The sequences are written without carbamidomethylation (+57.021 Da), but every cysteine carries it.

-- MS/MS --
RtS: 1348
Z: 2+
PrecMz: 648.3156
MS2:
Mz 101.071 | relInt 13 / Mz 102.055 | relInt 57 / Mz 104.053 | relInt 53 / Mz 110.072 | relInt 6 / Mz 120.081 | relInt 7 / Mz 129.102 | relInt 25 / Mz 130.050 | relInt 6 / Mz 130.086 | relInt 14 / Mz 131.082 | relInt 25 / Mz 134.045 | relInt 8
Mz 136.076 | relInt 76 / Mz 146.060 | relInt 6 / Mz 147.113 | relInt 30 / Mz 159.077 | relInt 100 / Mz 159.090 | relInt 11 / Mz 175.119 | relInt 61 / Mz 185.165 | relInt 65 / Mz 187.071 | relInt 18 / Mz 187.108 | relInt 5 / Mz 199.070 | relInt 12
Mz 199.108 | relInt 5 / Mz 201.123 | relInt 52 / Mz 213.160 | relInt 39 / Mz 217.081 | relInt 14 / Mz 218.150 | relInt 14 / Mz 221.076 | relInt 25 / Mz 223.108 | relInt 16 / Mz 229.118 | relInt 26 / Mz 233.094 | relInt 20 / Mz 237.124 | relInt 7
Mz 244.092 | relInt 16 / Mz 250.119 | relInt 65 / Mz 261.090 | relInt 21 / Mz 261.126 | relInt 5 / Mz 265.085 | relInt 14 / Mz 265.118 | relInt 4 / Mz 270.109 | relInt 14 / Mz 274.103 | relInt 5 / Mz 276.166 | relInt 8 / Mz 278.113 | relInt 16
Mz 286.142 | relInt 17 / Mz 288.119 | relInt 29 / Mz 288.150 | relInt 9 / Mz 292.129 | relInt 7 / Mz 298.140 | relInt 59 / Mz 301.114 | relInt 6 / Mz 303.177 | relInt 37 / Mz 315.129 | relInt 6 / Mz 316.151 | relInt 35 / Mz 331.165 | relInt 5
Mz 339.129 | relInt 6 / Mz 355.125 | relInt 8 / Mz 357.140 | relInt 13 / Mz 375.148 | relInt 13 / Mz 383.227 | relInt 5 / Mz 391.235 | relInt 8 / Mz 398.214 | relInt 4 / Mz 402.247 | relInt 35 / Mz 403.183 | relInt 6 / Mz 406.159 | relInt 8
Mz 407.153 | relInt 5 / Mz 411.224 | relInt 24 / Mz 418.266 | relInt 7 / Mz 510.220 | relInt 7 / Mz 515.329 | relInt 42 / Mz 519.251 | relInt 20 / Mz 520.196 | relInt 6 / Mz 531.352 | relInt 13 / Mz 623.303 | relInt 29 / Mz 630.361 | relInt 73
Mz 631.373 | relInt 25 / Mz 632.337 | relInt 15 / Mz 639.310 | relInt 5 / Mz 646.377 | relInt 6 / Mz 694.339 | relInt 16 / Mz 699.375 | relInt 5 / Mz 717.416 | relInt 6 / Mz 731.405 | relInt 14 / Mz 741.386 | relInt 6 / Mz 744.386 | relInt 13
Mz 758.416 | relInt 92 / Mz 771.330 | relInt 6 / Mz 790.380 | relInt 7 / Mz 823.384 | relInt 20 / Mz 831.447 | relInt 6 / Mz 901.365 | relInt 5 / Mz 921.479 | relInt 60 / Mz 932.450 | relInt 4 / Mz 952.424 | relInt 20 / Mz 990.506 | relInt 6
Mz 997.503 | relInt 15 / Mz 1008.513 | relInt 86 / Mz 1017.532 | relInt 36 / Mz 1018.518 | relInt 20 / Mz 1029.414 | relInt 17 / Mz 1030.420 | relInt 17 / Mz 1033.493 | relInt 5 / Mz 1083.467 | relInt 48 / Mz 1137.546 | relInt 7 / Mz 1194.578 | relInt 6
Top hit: TGESYQDLVQR
Posterior probability: 0.99
Mods: none
Formula: C54H86N16O21
Calculated mass: 1294.6153 Da
Explained intensity: 41%
Cleavages seen: 10 of 10
From protein: 6-phosphofructo-2-kinase/fructose-2,6-bisphosphatase 3 (PFKFB3, Q16875)
Organism: Homo sapiens
Order not shown by the fragments: none
Assigned peaks:
ion	m/z
Q immonium	101.07
E immonium	102.06
a2	131.08
Y immonium	136.08
b2	159.08
y1	175.12
b3-H2O	270.11
int GES	274.10
b3	288.12
y2	303.18
b4-H2O	357.14
b4	375.15
y3	402.25
y4	515.33
b5-H2O	520.20
y5	630.36
precursor-H2O 2+	639.31
y6-NH3	741.39
y6	758.42
y7	921.48
y8-H2O	990.51
y8	1008.51
y9	1137.55
y10	1194.58

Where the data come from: Sample organism: Homo sapiens. Sample details: run type: fraction series; strain: Hep3B; material: cells; health: hepatocellular carcinoma; method: Q Exactive, data-dependent LC-MS/MS; fraction: fraction 20. The experiment used HCD for fragmentation.